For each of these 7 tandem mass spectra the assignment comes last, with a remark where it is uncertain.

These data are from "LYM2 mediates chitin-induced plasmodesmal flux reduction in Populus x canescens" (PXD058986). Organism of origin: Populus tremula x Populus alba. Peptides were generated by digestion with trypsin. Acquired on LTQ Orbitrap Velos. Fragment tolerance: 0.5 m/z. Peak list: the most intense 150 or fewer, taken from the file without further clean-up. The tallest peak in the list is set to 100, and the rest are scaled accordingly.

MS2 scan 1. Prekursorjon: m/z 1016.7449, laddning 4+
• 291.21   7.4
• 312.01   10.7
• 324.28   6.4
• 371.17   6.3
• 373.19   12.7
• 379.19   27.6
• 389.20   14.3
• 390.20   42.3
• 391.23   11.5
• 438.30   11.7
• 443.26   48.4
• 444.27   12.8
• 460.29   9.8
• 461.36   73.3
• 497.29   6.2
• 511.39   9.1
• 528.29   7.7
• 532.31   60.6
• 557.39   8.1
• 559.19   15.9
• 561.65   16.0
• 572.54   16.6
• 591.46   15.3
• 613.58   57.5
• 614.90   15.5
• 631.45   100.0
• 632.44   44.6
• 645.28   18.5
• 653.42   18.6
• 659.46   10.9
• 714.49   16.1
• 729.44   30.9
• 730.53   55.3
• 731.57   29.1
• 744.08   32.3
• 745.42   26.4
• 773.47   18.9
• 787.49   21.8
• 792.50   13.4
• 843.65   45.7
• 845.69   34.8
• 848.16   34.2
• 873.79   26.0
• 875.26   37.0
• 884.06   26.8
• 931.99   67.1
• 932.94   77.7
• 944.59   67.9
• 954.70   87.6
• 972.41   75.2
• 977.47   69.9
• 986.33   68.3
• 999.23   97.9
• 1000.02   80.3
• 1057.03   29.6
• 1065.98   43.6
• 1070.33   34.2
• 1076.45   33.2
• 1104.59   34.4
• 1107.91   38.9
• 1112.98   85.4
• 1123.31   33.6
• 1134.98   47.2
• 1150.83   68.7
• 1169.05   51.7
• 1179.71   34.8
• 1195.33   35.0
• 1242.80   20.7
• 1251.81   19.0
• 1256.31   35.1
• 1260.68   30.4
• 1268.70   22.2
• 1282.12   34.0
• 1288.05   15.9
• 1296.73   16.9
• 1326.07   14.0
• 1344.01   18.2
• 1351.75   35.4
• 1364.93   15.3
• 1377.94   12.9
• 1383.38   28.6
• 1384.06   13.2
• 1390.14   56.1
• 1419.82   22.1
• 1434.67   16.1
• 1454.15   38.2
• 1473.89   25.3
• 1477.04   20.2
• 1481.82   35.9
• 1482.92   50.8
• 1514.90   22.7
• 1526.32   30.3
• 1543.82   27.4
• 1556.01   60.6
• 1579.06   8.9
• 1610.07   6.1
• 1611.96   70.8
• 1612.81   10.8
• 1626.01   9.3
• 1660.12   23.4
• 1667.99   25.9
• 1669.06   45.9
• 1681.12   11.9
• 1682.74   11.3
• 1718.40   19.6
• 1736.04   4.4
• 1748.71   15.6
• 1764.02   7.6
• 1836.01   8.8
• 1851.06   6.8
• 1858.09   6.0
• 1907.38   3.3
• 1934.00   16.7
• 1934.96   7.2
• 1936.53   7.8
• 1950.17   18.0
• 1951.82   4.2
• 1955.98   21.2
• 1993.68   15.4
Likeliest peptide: not identified

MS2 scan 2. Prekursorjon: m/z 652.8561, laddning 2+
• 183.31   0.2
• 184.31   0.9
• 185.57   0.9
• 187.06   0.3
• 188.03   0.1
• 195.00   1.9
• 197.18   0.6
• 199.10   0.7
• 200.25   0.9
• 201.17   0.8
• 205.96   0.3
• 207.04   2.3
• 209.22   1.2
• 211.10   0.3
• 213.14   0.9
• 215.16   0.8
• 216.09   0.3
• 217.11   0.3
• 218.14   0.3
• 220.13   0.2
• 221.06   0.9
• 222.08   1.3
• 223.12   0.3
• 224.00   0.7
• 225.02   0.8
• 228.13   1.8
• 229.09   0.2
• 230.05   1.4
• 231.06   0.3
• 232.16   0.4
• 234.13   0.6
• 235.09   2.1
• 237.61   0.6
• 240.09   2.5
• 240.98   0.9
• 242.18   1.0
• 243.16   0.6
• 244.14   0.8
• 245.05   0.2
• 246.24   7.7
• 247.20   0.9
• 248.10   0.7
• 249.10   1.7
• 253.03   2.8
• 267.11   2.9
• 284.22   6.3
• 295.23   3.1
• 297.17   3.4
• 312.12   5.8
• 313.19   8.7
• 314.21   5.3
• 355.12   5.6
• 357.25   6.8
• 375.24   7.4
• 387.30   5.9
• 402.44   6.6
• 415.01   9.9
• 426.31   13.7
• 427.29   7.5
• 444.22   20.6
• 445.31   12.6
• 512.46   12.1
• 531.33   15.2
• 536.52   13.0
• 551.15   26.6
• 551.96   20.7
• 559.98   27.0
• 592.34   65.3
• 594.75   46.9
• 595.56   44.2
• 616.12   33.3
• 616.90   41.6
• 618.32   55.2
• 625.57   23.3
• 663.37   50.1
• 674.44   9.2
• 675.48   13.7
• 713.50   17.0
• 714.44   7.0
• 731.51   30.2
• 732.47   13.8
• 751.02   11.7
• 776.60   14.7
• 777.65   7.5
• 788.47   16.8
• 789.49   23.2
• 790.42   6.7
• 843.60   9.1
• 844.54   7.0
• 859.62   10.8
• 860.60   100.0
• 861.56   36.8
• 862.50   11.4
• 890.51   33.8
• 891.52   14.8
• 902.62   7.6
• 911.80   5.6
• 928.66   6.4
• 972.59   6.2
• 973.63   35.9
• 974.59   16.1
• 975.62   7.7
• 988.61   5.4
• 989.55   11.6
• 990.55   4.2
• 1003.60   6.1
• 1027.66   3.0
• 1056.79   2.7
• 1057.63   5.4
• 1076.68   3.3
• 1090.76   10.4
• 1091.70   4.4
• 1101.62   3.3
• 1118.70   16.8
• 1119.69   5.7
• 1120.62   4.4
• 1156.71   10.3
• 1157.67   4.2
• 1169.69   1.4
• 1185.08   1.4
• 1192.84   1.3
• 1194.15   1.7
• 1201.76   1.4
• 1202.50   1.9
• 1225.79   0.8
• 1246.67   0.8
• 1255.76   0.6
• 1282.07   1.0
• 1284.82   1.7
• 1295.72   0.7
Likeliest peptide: unknown

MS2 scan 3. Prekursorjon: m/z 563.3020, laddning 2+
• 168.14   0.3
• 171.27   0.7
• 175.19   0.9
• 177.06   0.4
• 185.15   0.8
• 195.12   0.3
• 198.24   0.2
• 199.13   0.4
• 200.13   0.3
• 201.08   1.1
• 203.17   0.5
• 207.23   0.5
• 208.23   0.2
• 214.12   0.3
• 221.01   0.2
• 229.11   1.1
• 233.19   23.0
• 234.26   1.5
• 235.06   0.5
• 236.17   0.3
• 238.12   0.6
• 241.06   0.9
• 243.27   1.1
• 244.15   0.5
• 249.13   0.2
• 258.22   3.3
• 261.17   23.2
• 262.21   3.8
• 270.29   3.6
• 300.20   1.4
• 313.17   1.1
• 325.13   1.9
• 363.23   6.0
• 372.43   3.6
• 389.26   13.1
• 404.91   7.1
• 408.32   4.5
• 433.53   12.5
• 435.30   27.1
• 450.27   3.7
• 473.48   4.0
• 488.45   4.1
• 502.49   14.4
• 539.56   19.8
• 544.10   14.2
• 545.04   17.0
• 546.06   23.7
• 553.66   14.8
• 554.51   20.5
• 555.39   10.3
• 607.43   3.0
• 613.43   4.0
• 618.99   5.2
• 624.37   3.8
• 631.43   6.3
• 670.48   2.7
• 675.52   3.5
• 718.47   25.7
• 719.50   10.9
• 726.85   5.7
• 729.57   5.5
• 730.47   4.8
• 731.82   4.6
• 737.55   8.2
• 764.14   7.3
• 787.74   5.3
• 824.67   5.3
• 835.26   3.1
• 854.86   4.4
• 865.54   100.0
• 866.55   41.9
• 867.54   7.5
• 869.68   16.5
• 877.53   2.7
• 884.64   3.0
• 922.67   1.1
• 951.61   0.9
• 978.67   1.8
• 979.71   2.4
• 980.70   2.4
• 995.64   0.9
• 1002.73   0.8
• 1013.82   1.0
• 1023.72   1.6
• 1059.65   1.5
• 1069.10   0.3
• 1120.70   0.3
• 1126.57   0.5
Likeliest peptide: FIFSEINQK
Assignment confidence: fairly confident
What each peak is: 233.19 is a2 | 258.22 is y2-17 | 261.17 is b2 | 389.26 is y3 | 408.32 is b3 | 433.53 is y7(2+) | 502.49 is y4 | 554.51 is parent-18(2+) | 613.43 is y5-18 | 624.37 is b5 | 631.43 is y5 | 718.47 is y6 | 737.55 is b6 | 865.54 is y7 | 866.55 is y7 iso1 | 979.71 is b8

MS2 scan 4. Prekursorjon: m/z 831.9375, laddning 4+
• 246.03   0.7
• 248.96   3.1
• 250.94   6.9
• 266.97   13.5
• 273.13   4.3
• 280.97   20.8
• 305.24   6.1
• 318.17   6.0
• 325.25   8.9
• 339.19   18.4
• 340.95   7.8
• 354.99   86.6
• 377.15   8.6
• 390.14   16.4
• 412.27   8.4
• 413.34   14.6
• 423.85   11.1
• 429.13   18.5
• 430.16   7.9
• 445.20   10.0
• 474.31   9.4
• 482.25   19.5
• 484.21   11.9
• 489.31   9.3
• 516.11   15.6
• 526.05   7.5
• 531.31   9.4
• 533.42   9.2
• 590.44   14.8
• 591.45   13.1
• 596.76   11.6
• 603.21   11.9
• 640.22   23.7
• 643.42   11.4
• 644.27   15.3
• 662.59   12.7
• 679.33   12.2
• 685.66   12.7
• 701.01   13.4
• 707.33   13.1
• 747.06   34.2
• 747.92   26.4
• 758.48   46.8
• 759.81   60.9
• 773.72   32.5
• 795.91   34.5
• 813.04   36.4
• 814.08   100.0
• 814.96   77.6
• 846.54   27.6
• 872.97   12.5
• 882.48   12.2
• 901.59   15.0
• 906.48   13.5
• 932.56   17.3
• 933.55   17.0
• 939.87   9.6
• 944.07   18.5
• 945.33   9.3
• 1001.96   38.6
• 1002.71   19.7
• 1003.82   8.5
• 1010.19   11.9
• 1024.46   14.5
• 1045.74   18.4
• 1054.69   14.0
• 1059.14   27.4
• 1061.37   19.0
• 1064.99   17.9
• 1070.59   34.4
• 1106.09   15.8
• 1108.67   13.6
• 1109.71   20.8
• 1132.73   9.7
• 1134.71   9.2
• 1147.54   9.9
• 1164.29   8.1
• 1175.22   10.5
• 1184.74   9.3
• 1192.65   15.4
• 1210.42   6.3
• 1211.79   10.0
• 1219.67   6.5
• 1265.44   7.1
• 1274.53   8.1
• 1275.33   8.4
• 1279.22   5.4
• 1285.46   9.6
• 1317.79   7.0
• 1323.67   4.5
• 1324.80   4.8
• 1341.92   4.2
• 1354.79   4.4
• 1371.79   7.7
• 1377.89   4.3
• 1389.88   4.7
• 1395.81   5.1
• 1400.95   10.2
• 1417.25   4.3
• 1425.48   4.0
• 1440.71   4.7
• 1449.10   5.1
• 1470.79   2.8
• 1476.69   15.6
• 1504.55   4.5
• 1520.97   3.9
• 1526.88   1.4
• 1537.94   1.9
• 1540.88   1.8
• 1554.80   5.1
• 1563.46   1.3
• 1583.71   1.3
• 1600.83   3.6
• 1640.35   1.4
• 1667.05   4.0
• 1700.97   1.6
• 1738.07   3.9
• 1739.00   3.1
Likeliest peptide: unknown

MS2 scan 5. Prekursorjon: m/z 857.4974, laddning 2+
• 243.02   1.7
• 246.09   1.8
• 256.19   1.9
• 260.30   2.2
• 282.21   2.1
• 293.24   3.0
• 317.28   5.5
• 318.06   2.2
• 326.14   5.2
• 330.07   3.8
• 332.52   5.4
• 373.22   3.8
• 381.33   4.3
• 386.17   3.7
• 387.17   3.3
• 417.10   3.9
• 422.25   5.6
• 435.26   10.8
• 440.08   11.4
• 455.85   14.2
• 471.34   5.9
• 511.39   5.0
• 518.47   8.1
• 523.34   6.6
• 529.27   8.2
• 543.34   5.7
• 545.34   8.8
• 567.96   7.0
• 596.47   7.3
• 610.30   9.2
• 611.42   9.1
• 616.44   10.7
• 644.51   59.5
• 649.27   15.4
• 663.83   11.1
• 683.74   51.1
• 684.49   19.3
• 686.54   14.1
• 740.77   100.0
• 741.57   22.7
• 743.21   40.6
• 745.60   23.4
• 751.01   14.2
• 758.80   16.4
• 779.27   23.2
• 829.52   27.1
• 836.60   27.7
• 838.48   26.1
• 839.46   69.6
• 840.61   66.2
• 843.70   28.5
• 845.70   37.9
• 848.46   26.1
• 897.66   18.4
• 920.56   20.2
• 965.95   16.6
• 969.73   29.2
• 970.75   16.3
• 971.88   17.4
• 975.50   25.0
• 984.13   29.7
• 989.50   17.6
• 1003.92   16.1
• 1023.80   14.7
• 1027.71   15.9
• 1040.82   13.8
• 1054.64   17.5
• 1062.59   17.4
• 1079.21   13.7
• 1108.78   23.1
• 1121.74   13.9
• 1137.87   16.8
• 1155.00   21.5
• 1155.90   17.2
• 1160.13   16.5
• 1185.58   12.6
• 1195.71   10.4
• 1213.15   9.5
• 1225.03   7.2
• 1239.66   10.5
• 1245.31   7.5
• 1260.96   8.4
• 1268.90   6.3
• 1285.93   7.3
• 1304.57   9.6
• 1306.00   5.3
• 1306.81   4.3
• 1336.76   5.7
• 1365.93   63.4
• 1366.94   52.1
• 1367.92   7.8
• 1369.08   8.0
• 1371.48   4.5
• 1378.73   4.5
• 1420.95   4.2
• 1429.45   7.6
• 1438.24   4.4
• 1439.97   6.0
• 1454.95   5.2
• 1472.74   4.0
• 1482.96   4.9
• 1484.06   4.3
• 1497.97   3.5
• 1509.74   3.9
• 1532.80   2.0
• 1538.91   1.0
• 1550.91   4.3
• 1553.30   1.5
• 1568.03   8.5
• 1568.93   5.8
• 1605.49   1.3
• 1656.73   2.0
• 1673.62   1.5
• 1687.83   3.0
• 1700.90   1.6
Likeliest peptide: AYNPNNALLVGLTLIK
Assignment confidence: fairly confident
What each peak is: 260.30 is y2 | 373.22 is y3 | 543.34 is b5-17 | 644.51 is y6 | 683.74 is y13(2+) | 740.77 is y14(2+) | 745.60 is b7 | 848.46 is parent-18(2+) | 969.73 is y9 | 970.75 is y9 iso1 | 1023.80 is y10-17 | 1040.82 is y10 | 1137.87 is y11-17 | 1155.00 is y11 | 1155.90 is y11 iso1 | 1268.90 is y12 | 1365.93 is y13 | 1366.94 is y13 iso1 | 1454.95 is b14 | 1550.91 is b15-17 | 1568.03 is b15 | 1568.93 is b15 iso1

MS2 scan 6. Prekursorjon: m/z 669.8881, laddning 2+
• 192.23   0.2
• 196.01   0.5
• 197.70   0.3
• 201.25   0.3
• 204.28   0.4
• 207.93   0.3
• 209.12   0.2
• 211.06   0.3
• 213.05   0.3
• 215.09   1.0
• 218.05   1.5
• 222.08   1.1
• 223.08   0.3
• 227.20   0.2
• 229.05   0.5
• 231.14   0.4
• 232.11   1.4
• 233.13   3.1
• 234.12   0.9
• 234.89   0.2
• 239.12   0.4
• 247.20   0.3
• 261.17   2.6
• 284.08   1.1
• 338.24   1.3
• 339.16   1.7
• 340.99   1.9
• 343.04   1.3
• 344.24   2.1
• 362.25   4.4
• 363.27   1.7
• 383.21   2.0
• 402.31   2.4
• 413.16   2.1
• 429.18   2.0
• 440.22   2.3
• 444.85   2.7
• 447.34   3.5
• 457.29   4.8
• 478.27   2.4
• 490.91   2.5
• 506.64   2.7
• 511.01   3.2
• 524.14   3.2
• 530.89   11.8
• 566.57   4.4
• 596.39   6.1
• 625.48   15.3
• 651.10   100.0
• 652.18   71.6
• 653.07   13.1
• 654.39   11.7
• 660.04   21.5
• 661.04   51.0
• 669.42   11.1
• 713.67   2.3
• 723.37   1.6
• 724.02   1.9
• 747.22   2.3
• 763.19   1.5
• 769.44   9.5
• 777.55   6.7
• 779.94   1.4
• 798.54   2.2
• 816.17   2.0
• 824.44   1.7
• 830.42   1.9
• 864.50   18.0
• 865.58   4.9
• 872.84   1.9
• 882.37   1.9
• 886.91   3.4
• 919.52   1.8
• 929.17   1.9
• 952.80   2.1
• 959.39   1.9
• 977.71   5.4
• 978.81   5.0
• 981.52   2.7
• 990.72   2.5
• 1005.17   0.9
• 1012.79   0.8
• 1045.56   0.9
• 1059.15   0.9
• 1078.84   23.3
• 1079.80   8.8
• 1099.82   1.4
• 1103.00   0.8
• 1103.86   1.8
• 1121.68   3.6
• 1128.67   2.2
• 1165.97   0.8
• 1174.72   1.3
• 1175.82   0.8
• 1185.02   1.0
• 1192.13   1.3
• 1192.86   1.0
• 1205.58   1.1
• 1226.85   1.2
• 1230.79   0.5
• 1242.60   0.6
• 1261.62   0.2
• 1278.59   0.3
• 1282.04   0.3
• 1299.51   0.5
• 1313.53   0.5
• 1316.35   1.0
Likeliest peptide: FLTLSDFLALAK
Assignment confidence: fairly confident
What each peak is: 233.13 is a2 | 261.17 is b2 | 344.24 is b3-18 | 362.25 is b3 | 402.31 is y4 | 447.34 is a4 | 457.29 is b4-18 | 530.89 is y10-18(2+) | 596.39 is y11(2+) | 661.04 is parent-18(2+) | 777.55 is y7 | 864.50 is y8 | 865.58 is y8 iso1 | 977.71 is y9 | 990.72 is b9-18 | 1078.84 is y10 | 1079.80 is y10 iso1 | 1121.68 is b10

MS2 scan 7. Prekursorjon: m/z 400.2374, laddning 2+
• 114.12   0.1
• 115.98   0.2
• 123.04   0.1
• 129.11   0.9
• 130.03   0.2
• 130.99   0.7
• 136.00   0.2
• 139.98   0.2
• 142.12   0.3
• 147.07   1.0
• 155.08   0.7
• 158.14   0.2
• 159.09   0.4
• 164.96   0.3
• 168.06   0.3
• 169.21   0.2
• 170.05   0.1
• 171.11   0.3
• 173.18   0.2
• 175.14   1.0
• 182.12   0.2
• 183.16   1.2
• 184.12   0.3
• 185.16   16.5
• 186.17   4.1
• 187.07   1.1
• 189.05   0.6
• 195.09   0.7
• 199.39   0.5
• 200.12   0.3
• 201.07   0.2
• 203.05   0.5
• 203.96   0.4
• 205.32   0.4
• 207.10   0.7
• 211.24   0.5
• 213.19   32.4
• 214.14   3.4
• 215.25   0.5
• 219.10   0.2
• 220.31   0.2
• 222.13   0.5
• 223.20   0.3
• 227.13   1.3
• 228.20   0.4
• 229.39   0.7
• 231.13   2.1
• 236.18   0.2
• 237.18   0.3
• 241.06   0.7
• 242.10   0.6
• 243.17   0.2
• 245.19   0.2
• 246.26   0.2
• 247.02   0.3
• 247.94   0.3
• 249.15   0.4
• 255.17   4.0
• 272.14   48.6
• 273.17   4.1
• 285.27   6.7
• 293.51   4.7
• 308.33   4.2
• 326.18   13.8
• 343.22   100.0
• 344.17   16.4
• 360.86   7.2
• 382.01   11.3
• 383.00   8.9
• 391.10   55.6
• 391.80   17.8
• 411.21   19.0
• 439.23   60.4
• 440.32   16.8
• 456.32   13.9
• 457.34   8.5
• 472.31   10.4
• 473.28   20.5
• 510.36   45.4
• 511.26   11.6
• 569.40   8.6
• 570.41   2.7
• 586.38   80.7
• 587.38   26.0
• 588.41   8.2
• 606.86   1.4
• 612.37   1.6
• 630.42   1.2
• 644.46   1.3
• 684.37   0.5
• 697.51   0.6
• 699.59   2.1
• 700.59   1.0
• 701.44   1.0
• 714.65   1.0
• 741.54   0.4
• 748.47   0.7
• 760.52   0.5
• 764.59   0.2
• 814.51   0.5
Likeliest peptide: ETLLAPR
Assignment confidence: leaning
What each peak is: 213.19 is b2-18 | 231.13 is b2 | 255.17 is y2-17 | 272.14 is y2 | 285.27 is y5(2+) | 326.18 is b3-18 or y3-17 | 343.22 is y3 | 344.17 is b3 | 391.10 is parent-18(2+) | 439.23 is b4-18 | 440.32 is b4-18 iso1 | 456.32 is y4 | 510.36 is b5-18 | 511.26 is b5-18 iso1 | 569.40 is y5 | 570.41 is y5 iso1